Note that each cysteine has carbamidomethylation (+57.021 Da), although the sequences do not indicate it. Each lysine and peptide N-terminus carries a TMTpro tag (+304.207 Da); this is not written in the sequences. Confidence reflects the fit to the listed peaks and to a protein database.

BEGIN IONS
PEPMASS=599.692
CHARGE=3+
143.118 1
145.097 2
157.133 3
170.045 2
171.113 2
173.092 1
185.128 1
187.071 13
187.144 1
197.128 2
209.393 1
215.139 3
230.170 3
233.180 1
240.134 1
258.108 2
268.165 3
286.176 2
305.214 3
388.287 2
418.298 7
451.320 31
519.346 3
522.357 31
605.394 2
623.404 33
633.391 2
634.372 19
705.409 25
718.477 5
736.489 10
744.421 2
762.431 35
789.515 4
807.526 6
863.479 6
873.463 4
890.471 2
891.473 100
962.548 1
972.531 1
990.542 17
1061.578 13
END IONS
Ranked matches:
1. LTDAGEVALTAK (99%)
Chemical formula: C67[13C]14H139N15[15N]4O25 | Monoisotopic mass: 1796.0541 Da | Backbone bonds with an ion: 11 of 11 | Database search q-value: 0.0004 | Protein's organism: Python bivittatus | Residues the ladder does not order: none
Fragment annotation: 891.473 b6 | 762.431 b5 | 623.404 y3 | 522.357 y2 | 451.320 y1 | 705.409 b4 | 634.372 b3 | 990.542 b7 | 187.071 int DA | 1061.578 b8 | 736.489 y4 | 418.298 b1 | 863.479 a6 | 807.526 y5 | 718.477 y4-H2O | 789.515 y5-H2O | 873.463 b6-H2O | 519.346 b2 | 268.165 int ALT-H2O | 305.214 tag ion | 157.133 int AL-CO | 215.139 int LT | 258.108 int AGE | 145.097 int TA-CO | 171.113 int VA | 605.394 y3-H2O | 744.421 b5-H2O | 286.176 int ALT | 197.128 int LT-H2O | 185.128 int AL | 962.548 a7 | 173.092 int TA | 972.531 b7-H2O | 187.144 int LT-CO | 143.118 int VA-CO

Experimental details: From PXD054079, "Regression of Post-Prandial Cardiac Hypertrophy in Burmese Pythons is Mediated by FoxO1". Sample from Python bivittatus. The sample: material: heart ventricle tissue; mixed: pooled feeding timepoints (TMT multiplex). The proteins underwent trypsin digestion. Instrument used: Q Exactive HF-X. Where isotope peaks gave a fragment's charge, it was converted to its singly charged m/z.